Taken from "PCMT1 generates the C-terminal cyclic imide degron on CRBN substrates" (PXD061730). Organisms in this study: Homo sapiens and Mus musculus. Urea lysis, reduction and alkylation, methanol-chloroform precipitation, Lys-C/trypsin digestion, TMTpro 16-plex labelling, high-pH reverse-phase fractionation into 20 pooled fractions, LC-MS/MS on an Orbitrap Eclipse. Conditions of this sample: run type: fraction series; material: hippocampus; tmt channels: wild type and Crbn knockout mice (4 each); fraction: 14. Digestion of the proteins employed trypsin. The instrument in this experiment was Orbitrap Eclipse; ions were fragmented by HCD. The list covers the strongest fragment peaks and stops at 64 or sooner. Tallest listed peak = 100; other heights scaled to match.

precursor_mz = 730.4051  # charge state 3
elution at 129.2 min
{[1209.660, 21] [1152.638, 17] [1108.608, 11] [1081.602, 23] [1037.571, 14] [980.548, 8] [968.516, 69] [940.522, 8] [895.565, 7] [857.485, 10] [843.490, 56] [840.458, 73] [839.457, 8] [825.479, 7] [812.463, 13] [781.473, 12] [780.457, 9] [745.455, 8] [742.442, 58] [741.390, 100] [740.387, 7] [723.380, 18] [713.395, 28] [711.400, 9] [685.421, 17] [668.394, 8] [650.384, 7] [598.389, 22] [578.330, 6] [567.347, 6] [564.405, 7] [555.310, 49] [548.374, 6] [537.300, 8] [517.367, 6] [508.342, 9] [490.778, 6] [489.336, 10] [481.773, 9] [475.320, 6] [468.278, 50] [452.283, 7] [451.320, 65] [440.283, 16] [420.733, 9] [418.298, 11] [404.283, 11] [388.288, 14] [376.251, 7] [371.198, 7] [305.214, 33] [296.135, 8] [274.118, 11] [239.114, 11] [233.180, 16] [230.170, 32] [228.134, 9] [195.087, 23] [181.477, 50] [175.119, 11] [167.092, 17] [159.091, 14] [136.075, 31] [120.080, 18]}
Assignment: [TMTpro]-YSWVQLAGHTGSFK[TMTpro]
Confidence in the match: high
Runners-up: none close
Chemical formula: C90[13C]14H155N21[15N]4O26; Mass error: +0.4 ppm; Bond coverage: 13 of 13; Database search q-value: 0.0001; Taxon: Mus musculus
Identified fragments: imm F (120.080), imm Y (136.075), imm W (159.091), GH-28 internal (167.092), GH internal (195.087), VQ internal (228.134), HT internal (239.114), SW internal (274.118), GHT internal (296.135), whole tag (305.214), a1 (440.283), y1 (451.320), b1 (468.278), y6-18^2 (481.773), y6^2 (490.778), b2-18 (537.300), b2 (555.310), y2 (598.389), y3-17 (668.394), y3 (685.421), a3 (713.395), b3-18 (723.380), b3 (741.390), y4 (742.442), a4 (812.463), y5-18 (825.479), b4 (840.458), y5 (843.490), a5 (940.522), b5 (968.516), y6 (980.548), y7 (1037.571), b6 (1081.602), y8 (1108.608), b7 (1152.638), b8 (1209.660)